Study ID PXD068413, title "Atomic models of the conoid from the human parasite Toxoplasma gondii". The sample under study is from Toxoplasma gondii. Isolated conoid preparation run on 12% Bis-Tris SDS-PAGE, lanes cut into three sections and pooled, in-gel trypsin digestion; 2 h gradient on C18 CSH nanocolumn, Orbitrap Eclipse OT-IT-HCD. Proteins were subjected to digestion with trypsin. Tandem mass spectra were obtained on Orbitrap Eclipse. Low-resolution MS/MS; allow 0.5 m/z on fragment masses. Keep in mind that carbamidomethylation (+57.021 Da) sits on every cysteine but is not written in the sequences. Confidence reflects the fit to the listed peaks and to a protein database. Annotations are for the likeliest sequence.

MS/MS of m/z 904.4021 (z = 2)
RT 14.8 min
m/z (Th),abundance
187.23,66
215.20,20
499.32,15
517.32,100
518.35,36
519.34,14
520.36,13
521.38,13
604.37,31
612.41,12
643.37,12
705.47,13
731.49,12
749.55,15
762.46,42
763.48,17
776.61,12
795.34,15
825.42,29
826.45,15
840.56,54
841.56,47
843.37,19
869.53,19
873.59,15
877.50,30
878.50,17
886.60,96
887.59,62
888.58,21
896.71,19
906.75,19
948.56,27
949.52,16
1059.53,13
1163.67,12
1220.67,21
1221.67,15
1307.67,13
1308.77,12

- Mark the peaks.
  517.32 is y5; 604.37 is y6 +S; 705.47 is y7 +T; 762.46 is y8 +G; 877.50 is y9 +D; 948.56 is y10 +A; 1163.67 is y12 +SQ; 1220.67 is y13 +G; 1307.67 is y14 +S; 215.20 is b2 +TI; 499.32 is y5-H2O; 1059.53 is y11-NH3; 843.37 is b9-NH3; 187.23 is a2; 518.35 is y5 M+1; 763.48 is y8 M+1; 878.50 is y9 M+1; 949.52 is y10 M+1; 1221.67 is y13 M+1; 1308.77 is y14 M+1

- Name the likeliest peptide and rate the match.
  TIGDNSGSQADGTSPGSEK
Confidence: 0.99